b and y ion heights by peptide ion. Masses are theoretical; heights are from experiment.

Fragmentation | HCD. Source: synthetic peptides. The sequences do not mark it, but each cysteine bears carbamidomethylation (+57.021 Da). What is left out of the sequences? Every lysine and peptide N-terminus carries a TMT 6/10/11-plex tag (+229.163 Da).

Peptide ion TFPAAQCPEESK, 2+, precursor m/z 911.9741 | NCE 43
331.218 | 100 "b1"
376.276 | 22 "y1"
463.308 | 34 "y2"
478.286 | 53 "b2"
575.339 | 6 "b3"
589.290 | 2 "y8(2+)"
592.350 | 18 "y3"
646.376 | 22 "b4"
717.413 | 13 "b5"
721.393 | 5 "y4"
818.446 | 35 "y5"
845.472 | 7 "b6"
978.476 | 10 "y6"
1005.503 | 2 "b7"
1106.535 | 2 "y7"
1177.572 | 2 "y8"
1248.609 | 1 "y9"
1345.662 | 3 "y10"

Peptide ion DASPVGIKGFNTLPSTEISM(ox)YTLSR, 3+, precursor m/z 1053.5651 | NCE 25
175.119 | 8 "y1"
262.151 | 3 "y2"
345.197 | 17 "b1"
375.235 | 3 "y3"
416.234 | 8 "b2"
476.283 | 2 "y4"
503.266 | 17 "b3"
613.879 | 21 "b8(2+)"
639.346 | 4 "y5"
642.390 | 8 "b9(2+)"
699.387 | 7 "b5"
700.840 | 6 "y12(2+)"
715.924 | 13 "b10(2+)"
756.409 | 6 "b6"
772.945 | 22 "b11(2+)"
823.469 | 43 "b12(2+)"
869.493 | 6 "b7"
873.413 | 3 "y7"
880.011 | 100 "b13(2+)"
972.054 | 4 "b15(2+)"
986.498 | 3 "y8"
1022.578 | 10 "b16(2+)"

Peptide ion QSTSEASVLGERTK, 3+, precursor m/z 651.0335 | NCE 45
317.216 | 15 "y3(2+)"
358.229 | 70 "b1"
376.276 | 100 "y1"
410.248 | 6 "y5(2+)"
445.261 | 26 "b2"
477.323 | 58 "y2"
546.308 | 45 "b3"
595.359 | 17 "y9(2+)"
633.341 | 36 "b4"
762.383 | 84 "b5"
797.436 | 31 "y13(2+)"
819.489 | 22 "y5"
833.420 | 55 "b6"
920.452 | 57 "b7"
932.573 | 22 "y6"
1019.521 | 16 "b8"
1118.673 | 28 "y8"
1132.605 | 8 "b9"
1189.710 | 26 "y9"
1318.753 | 11 "y10"
1405.785 | 9 "y11"
1593.865 | 9 "y13"

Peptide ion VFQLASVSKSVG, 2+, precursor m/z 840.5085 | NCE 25
329.239 | 50 "b1"
476.307 | 27 "b2"
604.366 | 28 "b3"
619.398 | 7 "y4"
706.430 | 30 "y5"
709.942 | 40 "b9(2+)"
717.450 | 27 "b4"
753.458 | 52 "b10(2+)"
788.487 | 29 "b5"
802.992 | 100 "b11(2+)"
805.498 | 11 "y6"
875.519 | 12 "b6"
892.530 | 29 "y7"
963.567 | 34 "y8"
974.587 | 9 "b7"
1061.619 | 7 "b8"
1076.651 | 22 "y9"
1204.710 | 12 "y10"
1351.778 | 37 "y11"

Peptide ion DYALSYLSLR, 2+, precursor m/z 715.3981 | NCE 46
175.119 | 100 "y1"
288.203 | 11 "y2"
345.197 | 80 "b1"
375.235 | 8 "y3"
488.319 | 7 "y4"
508.260 | 51 "b2"
579.298 | 90 "b3"
651.382 | 6 "y5"
692.382 | 49 "b4"
738.414 | 7 "y6"
779.414 | 53 "b5"
851.499 | 5 "y7"
922.536 | 5 "y8"
942.477 | 6 "b6"
1055.561 | 4 "b7"
1085.599 | 17 "y9"

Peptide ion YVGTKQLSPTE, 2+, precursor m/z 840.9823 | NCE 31
249.108 | 5 "y2"
346.161 | 26 "y3"
393.234 | 19 "b1"
433.193 | 8 "y4"
492.302 | 13 "b2"
504.318 | 7 "b5(2+)"
549.323 | 3 "b3"
568.347 | 22 "b6(2+)"
624.889 | 45 "b7(2+)"
650.371 | 3 "b4"
668.405 | 100 "b8(2+)"
716.932 | 1 "b9(2+)"
767.456 | 18 "b10(2+)"
1007.629 | 2 "b5"
1031.593 | 2 "y7"
1132.641 | 1 "y8"
1135.688 | 2 "b6"
1189.663 | 5 "y9"
1248.772 | 3 "b7"
1288.731 | 4 "y10"
1335.804 | 5 "b8"

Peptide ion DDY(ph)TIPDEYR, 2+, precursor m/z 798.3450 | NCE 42
175.119 | 72 "y1"
338.182 | 100 "y2"
345.197 | 35 "b1"
460.224 | 68 "b2"
467.225 | 77 "y3"
582.252 | 5 "y4"
679.305 | 42 "y5"
703.254 | 27 "b3"
792.389 | 8 "y6"
804.301 | 37 "b4"
893.436 | 4 "y7"
917.385 | 15 "b5"
1129.465 | 5 "b7"
1136.466 | 8 "y8"
1251.493 | 5 "y9"
1258.508 | 1 "b8"
1421.571 | 2 "b9"

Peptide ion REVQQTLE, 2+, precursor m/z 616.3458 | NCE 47
148.060 | 61 "y1"
261.145 | 36 "y2"
371.724 | 100 "b4(2+)"
386.271 | 50 "b1"
435.753 | 94 "b5(2+)"
486.277 | 30 "b6(2+)"
515.314 | 47 "b2"
542.819 | 14 "b7(2+)"
614.382 | 62 "b3"
742.441 | 94 "b4"
870.500 | 31 "b5"